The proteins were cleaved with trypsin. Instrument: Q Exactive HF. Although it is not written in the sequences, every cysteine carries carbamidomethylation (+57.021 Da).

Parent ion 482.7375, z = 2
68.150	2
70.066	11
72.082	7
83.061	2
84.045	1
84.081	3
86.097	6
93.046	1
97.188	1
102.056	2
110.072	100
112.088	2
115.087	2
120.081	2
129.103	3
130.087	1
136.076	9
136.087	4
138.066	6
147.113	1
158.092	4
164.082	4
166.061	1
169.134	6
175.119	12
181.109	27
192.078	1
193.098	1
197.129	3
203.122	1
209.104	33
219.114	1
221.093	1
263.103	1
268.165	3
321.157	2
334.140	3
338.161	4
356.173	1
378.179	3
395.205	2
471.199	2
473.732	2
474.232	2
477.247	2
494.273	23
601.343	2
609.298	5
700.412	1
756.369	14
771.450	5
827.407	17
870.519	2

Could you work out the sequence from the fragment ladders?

Precursor: m/z 482.7375; charge: 2+; neutral mass: 963.460 Da.

y series, read from the C-terminus, starting from water plus a proton (19.018):
y1 175.119: +156.101 = R
y3 395.205: +220.086 = a gap that fits G + Y (order open)
y4 494.273: +99.068 = V
y5 609.298: +115.025 = D
y6 756.369: +147.071 = F
y7 827.407: +71.038 = A
Subtracting the last y ion from MH+: 137.06 = H

b fragments, read from the N-terminus, starting with one proton (1.007):
b2 209.104: +208.097 = a gap that fits A + H (order open)
b3 356.173: +147.069 = F
b4 471.199: +115.026 = D

The steps fix HAFDV<gap 220.086>R, where a mass stands for residues that they leave open.

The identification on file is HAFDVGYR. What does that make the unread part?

The gap of 220.086 is GY, calculated 220.085.
Whole peptide: calculated 963.456 Da, measured 963.460.

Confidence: 99%
Annotated peaks: imm H (110.072), b_2 (209.104), a_2 (181.109), y_4 (494.273), y_7 (827.407), y_6 (756.369), y_1 (175.119), imm Y (136.076), imm V (72.082), y_5 (609.298), b_3-H2O (338.161), y_1-NH3 (158.092), y_3-NH3 (378.179), internal-AFD (334.140), y_3 (395.205), y_2-NH3 (321.157), imm F (120.081), imm R-NH3 (112.088), precursor-H2O 2+ M+1 (474.232), precursor-H2O 2+ (473.732), b_4 (471.199), y_4-NH3 (477.247), internal-FD (263.103), internal-GY (221.093), internal-GY-CO (193.098), b_3 (356.173), internal-AF (219.114)